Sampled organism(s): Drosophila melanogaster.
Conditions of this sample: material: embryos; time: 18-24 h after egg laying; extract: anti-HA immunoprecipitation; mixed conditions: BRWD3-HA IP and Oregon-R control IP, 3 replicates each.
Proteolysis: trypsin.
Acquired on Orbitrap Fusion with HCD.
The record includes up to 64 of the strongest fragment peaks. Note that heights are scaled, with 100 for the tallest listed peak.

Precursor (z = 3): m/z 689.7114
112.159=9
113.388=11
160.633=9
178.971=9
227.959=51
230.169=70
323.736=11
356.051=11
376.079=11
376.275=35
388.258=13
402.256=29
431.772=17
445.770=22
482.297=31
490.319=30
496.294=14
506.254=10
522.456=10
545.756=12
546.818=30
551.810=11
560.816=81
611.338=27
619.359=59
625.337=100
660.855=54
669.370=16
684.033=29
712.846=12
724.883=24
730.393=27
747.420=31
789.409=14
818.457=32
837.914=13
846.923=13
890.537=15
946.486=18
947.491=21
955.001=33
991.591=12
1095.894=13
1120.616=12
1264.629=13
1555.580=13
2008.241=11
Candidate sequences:
1. (tmt)-K(tmt)SESTEEAQENK(tmt) (0.99)
Calculated monoisotopic mass: 2066.1100 Da | Error: +1.1 ppm | Share of listed intensity explained: 65% | Bond coverage: 9 of 11 | Protein match: Selenoprotein BthD (BthD, Q9VYB0) | Position in protein: 150-161 | Species: Drosophila melanogaster | Neutral mass: 2066.112 Da | Stretches of unproven order: K1-E3
Annotated peaks: intact tag = 230.17, y1+ = 376.28, b3++ = 402.26, b4++ = 445.77, y2+ = 490.32, b5++ = 496.29, b6-H2O++ = 551.81, b6++ = 560.82, y3+ = 619.36, b7++ = 625.34, b8++ = 660.86, p-NH3+++ = 684.03, b9++ = 724.88, y4-NH3+ = 730.39, y4+ = 747.42, b10++ = 789.41, y5+ = 818.46, b11-NH3++ = 837.91, b4+ = 890.54, y6+ = 947.49, b5+ = 991.59, b6+ = 1120.62, y9+ = 1264.63